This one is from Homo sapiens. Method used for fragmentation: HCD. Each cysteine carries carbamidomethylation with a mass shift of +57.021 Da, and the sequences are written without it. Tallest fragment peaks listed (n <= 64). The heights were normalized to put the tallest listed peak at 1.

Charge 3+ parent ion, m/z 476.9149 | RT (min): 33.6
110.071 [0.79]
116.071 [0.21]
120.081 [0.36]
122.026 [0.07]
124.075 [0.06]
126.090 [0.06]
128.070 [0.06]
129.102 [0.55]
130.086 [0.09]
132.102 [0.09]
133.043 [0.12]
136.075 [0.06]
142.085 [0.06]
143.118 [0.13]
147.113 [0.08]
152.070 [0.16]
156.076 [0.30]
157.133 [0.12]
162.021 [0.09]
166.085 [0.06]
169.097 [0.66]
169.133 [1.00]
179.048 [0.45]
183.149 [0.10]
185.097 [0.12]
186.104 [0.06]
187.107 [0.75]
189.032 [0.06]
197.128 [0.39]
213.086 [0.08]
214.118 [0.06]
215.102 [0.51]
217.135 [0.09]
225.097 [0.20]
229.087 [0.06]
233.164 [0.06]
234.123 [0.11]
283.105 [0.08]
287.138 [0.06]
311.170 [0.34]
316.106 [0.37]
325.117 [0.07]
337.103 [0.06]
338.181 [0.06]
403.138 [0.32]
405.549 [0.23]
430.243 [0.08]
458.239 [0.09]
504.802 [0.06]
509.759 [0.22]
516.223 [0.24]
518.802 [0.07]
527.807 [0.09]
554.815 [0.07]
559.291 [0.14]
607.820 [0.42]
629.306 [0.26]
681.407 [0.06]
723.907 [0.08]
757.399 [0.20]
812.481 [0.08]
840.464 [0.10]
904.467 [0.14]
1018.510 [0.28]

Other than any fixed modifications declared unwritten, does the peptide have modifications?
Negative.

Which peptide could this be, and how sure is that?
{"VDPVNFKLLSHC": "99%"}

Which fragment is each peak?
m/z 179.048: y(1)
m/z 316.106: y(2)
m/z 403.138: y(3)
m/z 516.223: y(4)
m/z 629.306: y(5)
m/z 757.399: y(6)
m/z 904.467: y(7)
m/z 1018.510: y(8)
m/z 509.759: y(8)^2+
m/z 559.291: y(9)^2+
m/z 607.820: y(10)^2+
m/z 405.549: y(10)^3+
m/z 215.102: b(2)
m/z 187.107: a(2)
m/z 169.133: int(PV-CO)
m/z 197.128: int(PV)
m/z 213.086: int(DP)
m/z 214.118: int(VN)
m/z 225.097: int(SH)
m/z 311.170: int(PVN)
m/z 338.181: int(LSH)
m/z 458.239: int(PVNF)
m/z 110.071: imm. H
m/z 120.081: imm. F
m/z 133.043: imm. C(cam)